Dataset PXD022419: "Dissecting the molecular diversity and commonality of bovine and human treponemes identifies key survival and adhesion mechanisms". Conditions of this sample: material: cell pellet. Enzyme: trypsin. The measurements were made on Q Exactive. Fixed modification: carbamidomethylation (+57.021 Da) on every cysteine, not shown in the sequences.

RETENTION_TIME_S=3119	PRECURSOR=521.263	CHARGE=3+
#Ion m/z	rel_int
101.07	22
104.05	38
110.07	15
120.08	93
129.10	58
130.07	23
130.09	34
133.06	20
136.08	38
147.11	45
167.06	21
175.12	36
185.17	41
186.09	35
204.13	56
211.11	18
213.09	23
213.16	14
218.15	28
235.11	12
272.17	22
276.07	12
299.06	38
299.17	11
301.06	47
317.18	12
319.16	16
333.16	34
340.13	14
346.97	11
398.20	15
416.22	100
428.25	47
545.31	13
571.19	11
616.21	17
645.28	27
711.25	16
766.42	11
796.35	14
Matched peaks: y1 +K 147.11; y2 +G 204.13; y3 +D 319.16; y4 +P 416.22; y7 +GGD 645.28; b2 +VI 213.16; b5 +ANF 545.31; y1-H2O 129.10; y1-NH3 130.09; y4-H2O 398.20; a2 185.17; internal AN 186.09; internal DP 213.09; internal IAN 299.17; internal ANF 333.16; imm(Q) 101.07; imm(M) 104.05; imm(F) 120.08
Putative peptide: VIANFMIQGGDPDGK
Match confidence: 99%
Theoretical neutral mass: 1560.7606 Da; Share of listed intensity explained: 58%; Cleavages seen: 7 of 14; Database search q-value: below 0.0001; Protein match: peptidylprolyl isomerase (HMPREF9195_00363, A0AA87TFK2); Location: 102-116; Precursor neutral mass: 1560.767 Da